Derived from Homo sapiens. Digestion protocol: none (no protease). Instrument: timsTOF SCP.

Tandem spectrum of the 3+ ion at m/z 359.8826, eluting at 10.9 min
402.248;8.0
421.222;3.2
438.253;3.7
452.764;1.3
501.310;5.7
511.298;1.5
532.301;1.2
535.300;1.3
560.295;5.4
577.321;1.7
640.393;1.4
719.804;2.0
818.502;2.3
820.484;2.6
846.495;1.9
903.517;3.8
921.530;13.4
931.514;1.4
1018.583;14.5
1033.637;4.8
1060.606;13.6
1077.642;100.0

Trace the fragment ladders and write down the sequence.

The neutral mass of the precursor (m/z 359.8826, 3+) is 1076.626 Da.

Reading from the C-terminal end, the y series starts at water plus a proton (19.018):
y? 402.248: +383.230 = a gap (residues unknown)
y? 501.310: +99.062 = V
y? 820.484: +319.174 = maybe R + Y; order not shown
y? 921.530: +101.046 = T
Final y -> MH+: 156.10 = R

b series from the N-terminal end, starting value H+ (1.007):
b? 421.222: +420.215 = a gap (residues unknown)
b? 577.321: +156.099 = R
b? 846.495: +269.174 = maybe L/I + R; order not shown
b? 903.517: +57.022 = G
The whole peptide (MH+ - H2O) lies 156.11 above the last b ion, matching R

Across the two ladders, b 421.222 to the complement of y 820.484: 163.07 = Y
Across the two ladders, b 846.495 to the complement of y 402.248: 170.10 = maybe A + V, or G + L/I; order not shown

What the steps support is RTYRV<gap 170.10>GR; they leave the rest open.

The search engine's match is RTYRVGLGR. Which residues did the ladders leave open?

GL weighs 170.106, for the gap of 170.10.
Total: 1076.620 Da calculated, 1076.626 Da from the precursor.

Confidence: 99%
Assigned peaks:
| m/z | ion |
|---|---|
| 1077.642 | precursor |
| 921.530 | y8 |
| 402.248 | y4 |
| 501.310 | y5 |
| 560.295 | b4-NH3 |
| 903.517 | b8 |
| 421.222 | b3 |
| 820.484 | y7 |
| 818.502 | a7 |
| 846.495 | b7 |
| 577.321 | b4 |
| 640.393 | y6-NH3 |